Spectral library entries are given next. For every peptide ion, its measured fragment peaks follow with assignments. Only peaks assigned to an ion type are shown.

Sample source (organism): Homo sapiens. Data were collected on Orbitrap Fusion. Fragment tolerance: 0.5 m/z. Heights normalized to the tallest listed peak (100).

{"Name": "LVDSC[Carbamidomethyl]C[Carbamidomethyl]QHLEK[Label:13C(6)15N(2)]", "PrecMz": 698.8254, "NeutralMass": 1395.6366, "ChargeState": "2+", "mz": [137.04,154.97,185.13,213.14,284.08,328.10,534.23,535.17,642.31,822.35,982.39,1069.41,1070.40,1184.40,1185.42], "ab": [64,38,100,19,13,17,22,26,39,23,16,41,18,51,37], "ann": ["y1-H2O","y1","a2","b2","y2","b3","y4","y8++","y10++","y6","y7","y8","y8 M+1","y9","y9 M+1"]}
Certainty: confident

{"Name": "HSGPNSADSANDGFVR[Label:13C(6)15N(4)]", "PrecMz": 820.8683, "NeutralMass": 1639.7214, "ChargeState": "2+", "mz": [167.08,185.15,197.09,207.08,225.10,264.09,266.20,282.10,284.16,488.26,489.25,493.26,680.46,717.31,748.31,752.44,766.36,767.30,788.44,789.53,812.00,875.40,876.34,990.41,991.34,1061.41,1062.45,1135.38,1148.44,1149.44,1153.36,1154.35,1245.45,1262.49,1263.47,1359.51,1360.53,1398.53,1416.56,1417.55,1485.54,1486.53,1503.53,1504.53], "ab": [5,27,22,8,99,5,7,16,6,91,13,7,11,8,7,7,11,6,20,7,100,64,23,29,15,27,16,6,27,14,9,8,6,11,6,29,18,5,80,58,7,9,40,32], "ann": ["y1-H2O","y1","a2","b2-H2O","b2","b3-H2O","y2-H2O","b3","y2","y4","y4 M+1","b5","y13++","y6","b8-H2O","y15++","b8","b8 M+1","y7","y7 M+1","precursor-H2O++","y8","y8 M+1","y9","y9 M+1","y10","y10 M+1","b12-H2O","y11","y11 M+1","b12","b12 M+1","y12-NH3","y12","y12 M+1","y13","y13 M+1","y14-H2O","y14","y14 M+1","y15-H2O","y15-NH3","y15","y15 M+1"]}
Certainty: confident

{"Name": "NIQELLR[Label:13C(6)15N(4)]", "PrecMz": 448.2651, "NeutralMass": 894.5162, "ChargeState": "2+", "mz": [167.09,185.10,200.14,211.05,228.09,280.15,298.19,325.81,393.24,411.31,412.28,467.24,485.22,522.27,540.31,541.28,650.37,651.35,652.36,668.37,669.35,781.43], "ab": [8,36,100,4,7,11,13,12,4,18,3,3,4,5,29,8,15,28,7,85,23,4], "ann": ["y1-H2O","y1","a2","b2-NH3","b2","y2-H2O","y2","y5-H2O++","y3-H2O","y3","y3 M+1","b4-H2O","b4","y4-H2O","y4","y4 M+1","y5-H2O","y5-NH3","y5-NH3 M+1","y5","y5 M+1","y6"]}
Certainty: confident

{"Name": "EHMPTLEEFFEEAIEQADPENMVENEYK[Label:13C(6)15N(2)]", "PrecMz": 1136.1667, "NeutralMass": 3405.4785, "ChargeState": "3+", "mz": [249.10,267.09,318.15,380.20,398.16,429.21,544.23,561.27,631.38,690.35,691.35,709.35,760.48,789.36,838.39,920.42,967.45,968.42,1034.43,1035.42,1096.49,1114.46,1115.46,1243.50,1260.52,1375.55,1376.55,1390.52,1391.50,1446.56,1447.54,1519.54,1574.58,1590.56,1591.60,1703.63], "ab": [12,17,17,9,27,10,9,20,21,33,13,9,16,20,17,11,25,17,21,11,13,34,26,17,100,32,27,20,11,25,21,9,9,21,20,15], "ann": ["b2-H2O","b2","y2","b3-H2O","b3","y3-H2O","y4-NH3","y4","b10++","y5","y5 M+1","b6","b12++","y6","b7","y7","b8","b8 M+1","y8","y8 M+1","b9-H2O","b9","b9 M+1","b10-H2O or y10-NH3","y10","y11","y11 M+1","b11","b11 M+1","y12","y12 M+1","b12","y13","b13","b13 M+1","y14 or b14"]}
Certainty: confident